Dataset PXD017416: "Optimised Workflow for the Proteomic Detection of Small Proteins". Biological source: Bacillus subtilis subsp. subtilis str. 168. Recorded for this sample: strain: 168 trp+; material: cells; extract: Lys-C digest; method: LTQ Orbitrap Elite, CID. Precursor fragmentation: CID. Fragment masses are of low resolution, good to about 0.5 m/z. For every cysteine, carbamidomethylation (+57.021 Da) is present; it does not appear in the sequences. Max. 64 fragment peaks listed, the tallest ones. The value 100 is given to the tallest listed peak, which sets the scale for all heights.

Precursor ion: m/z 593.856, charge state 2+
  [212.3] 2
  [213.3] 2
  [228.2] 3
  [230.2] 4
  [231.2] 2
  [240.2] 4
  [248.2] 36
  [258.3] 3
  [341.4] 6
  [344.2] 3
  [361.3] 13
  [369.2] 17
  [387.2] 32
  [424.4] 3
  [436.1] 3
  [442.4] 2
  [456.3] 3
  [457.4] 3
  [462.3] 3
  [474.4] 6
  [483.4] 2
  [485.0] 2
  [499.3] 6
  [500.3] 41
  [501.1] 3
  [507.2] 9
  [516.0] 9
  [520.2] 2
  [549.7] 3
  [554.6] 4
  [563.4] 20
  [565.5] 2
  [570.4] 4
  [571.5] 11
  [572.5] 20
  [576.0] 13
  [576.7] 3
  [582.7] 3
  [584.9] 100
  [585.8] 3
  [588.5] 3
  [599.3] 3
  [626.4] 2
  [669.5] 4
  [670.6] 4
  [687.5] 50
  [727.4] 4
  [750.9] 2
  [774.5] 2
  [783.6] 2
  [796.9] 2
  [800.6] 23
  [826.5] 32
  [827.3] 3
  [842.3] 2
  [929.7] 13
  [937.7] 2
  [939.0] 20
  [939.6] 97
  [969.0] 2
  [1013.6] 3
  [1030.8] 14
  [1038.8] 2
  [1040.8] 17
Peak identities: 240.2 b2-H2O, 248.2 y2, 258.3 b2, 361.3 y3, 369.2 b3-H2O, 387.2 b3, 457.4 y4-NH3, 474.4 y4, 500.3 b4, 501.1 b4 M+1, 516.0 y9++, 570.4 y5-H2O, 571.5 y5-NH3 or a5, 584.9 p-H2O++, 588.5 y5, 599.3 b5, 669.5 y6-H2O, 687.5 y6, 783.6 y7-NH3, 800.6 y7, 826.5 b7, 929.7 y8, 939.6 b8, 1013.6 y9-NH3, 1030.8 y9, 1040.8 b9
Possible sequences: {"(+43.01)-LTELVNILTK": "90%"}
Mods: carbamylation on the N-terminus
Formula: C53H95N13O17
Share of listed intensity explained: 76%
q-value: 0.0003
Protein match: Uncharacterized protein YjlC (yjlC, O34633)
Residues: 42-51
Neutral mass: 1185.697 Da
Order taken from the database: none